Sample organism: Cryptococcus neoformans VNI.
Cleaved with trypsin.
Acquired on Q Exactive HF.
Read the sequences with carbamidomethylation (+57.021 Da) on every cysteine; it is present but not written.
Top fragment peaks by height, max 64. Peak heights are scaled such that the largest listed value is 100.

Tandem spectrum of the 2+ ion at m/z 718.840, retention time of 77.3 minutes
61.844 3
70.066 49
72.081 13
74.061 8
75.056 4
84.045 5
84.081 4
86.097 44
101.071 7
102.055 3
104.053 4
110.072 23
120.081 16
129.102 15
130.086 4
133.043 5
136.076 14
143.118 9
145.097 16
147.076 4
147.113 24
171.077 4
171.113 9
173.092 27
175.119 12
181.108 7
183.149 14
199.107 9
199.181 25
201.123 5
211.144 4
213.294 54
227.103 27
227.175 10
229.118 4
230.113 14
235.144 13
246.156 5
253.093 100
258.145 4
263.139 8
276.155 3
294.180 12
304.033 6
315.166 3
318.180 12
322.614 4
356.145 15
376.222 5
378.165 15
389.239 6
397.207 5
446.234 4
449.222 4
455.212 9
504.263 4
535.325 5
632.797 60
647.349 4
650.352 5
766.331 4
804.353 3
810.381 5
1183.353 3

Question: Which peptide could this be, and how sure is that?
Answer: ATPEEVCDQIFK
Chance of being right: 0.99
Other candidates: none

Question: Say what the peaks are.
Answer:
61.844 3 unknown
70.066 49 immonium P
72.081 13 immonium V
74.061 8 immonium T
75.056 4 unknown
84.045 5 immonium E-18
84.081 4 immonium K-17
86.097 44 immonium L/I
101.071 7 immonium Q
102.055 3 immonium E
104.053 4 unknown
110.072 23 unknown
120.081 16 immonium F
129.102 15 y1-18
130.086 4 y1-17
133.043 5 immonium C(cam)
136.076 14 unknown
143.118 9 unknown
145.097 16 a2
147.076 4 unknown
147.113 24 y1
171.077 4 unknown
171.113 9 unknown
173.092 27 b2
175.119 12 unknown
181.108 7 unknown
183.149 14 unknown
199.107 9 unknown
199.181 25 unknown
201.123 5 unknown
211.144 4 unknown
213.294 54 unknown
227.103 27 unknown
227.175 10 unknown
229.118 4 unknown
230.113 14 unknown
235.144 13 unknown
246.156 5 unknown
253.093 100 unknown
258.145 4 unknown
263.139 8 unknown
276.155 3 unknown
294.180 12 y2
304.033 6 unknown
315.166 3 unknown
318.180 12 unknown
322.614 4 unknown
356.145 15 int. PEE
376.222 5 unknown
378.165 15 unknown
389.239 6 unknown
397.207 5 unknown
446.234 4 unknown
449.222 4 unknown
455.212 9 int. PEEV
504.263 4 unknown
535.325 5 y4
632.797 60 y10(2+)
647.349 4 unknown
650.352 5 y5
766.331 4 unknown
804.353 3 unknown
810.381 5 y6
1183.353 3 unknown

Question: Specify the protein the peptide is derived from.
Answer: Small subunit ribosomal protein S13e (CNAG_01153, J9VKK2), residues 28 to 39.

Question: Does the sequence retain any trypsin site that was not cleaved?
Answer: Zero.